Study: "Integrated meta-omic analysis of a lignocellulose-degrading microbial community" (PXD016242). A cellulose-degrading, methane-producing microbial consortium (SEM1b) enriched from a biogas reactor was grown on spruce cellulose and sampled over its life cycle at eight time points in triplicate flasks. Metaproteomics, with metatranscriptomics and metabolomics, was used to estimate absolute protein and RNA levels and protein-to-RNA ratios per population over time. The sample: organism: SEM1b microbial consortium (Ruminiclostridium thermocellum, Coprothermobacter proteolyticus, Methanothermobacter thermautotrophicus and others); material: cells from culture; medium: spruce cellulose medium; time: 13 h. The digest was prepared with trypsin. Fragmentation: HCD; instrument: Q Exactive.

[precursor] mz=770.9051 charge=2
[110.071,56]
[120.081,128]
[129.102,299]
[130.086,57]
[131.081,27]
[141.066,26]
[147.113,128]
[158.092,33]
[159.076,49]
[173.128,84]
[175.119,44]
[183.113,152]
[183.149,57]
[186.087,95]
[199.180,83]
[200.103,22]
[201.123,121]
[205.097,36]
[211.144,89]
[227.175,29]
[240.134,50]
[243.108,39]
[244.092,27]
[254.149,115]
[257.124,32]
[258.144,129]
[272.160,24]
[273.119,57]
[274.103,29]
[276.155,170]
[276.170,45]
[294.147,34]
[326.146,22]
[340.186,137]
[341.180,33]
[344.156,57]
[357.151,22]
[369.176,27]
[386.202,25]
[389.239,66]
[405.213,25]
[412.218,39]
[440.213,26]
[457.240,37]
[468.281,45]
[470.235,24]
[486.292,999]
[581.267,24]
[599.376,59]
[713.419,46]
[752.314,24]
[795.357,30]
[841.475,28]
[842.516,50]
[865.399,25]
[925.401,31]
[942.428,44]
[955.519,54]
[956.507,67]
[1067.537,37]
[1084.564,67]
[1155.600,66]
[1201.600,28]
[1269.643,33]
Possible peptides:
1) LSANAQNQNIPLEK via the M+1 peak (strong, 90%)
Mods: none | Chemical formula: C65H110N20O23 | Monoisotopic mass: 1538.8053 Da | Cleavages seen: 12 of 13 | Observed mass: 1539.796 Da (M+1 peak) | Residues whose order the peaks leave open: L1-S2
Annotated peaks: 129.102 -> y1-H2O, 130.086 -> y1-NH3, 131.081 -> internal-SA-CO, 141.066 -> internal-SA-H2O, 147.113 -> y1, 158.092 -> internal-AN-CO, 159.076 -> internal-SA, 173.128 -> a2, 183.113 -> b2-H2O, 183.149 -> internal-IP-CO, 186.087 -> internal-AN, 200.103 -> internal-AQ, 201.123 -> b2, 211.144 -> internal-IP, 243.108 -> internal-QN, 254.149 -> b3-H2O, 257.124 -> internal-ANA, 258.144 -> y2-H2O, 272.160 -> b3, 273.119 -> internal-SAN, 276.155 -> y2, 340.186 -> internal-PLE, 344.156 -> internal-SANA, 357.151 -> internal-NQN, 369.176 -> b4-NH3, 386.202 -> b4, 389.239 -> y3, 440.213 -> b5-NH3, 457.240 -> b5, 468.281 -> y4-H2O, 470.235 -> internal-NQNI, 486.292 -> y4, 599.376 -> y5, 713.419 -> y6, 841.475 -> y7, 955.519 -> y8